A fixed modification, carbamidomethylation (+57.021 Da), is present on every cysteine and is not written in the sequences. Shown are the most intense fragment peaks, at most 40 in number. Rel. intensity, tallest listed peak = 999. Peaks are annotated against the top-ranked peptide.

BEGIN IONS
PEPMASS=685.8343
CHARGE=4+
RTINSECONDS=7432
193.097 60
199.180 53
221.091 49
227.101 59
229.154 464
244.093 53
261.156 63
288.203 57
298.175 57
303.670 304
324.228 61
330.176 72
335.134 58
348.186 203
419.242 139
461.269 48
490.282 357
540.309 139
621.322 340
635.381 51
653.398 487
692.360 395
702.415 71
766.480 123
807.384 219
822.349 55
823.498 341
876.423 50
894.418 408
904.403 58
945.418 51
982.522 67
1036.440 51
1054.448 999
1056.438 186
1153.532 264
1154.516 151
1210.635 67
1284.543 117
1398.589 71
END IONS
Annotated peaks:
- y2, 288.203
- y3, 419.242
- y4, 490.282
- y5, 621.322
- y6, 692.360
- y7, 807.384
- y8, 894.418
- y9, 1054.448
- y10, 1153.532
- y11, 1284.543
- y12, 1398.589
- b3, 330.176
- b5, 540.309
- b6, 653.398
- b7, 766.480
- b8, 823.498
- y9-H2O, 1036.440
- b6-H2O, 635.381
- int. GY-CO, 193.097
- int. GY, 221.091
- int. GEG, 244.093
- int. SPL, 298.175
- int. PLL, 324.228
- int. GYN, 335.134
Best match: NKSPLLIGLGEGYNMVCSDAMAMIR 0.90
Bonds covered: 16 of 24
Source protein: Glutamine--fructose-6-phosphate aminotransferase [isomerizing] (glmS, Q8DTY0)
Protein positions: 175-199
Protein's organism: Streptococcus mutans
Order not shown by the fragments: N1-S3, P4-L5, L9-Y13, I24-R25

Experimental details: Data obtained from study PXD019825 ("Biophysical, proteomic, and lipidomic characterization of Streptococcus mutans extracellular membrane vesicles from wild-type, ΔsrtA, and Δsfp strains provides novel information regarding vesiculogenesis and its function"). The sample analysed here came from Streptococcus mutans serotype C. Recorded for this sample: material: cytoplasmic membrane; medium: Terleckyj defined medium; genotype: wild type. Digestion: trypsin. Instrument for these spectra: Q Exactive HF.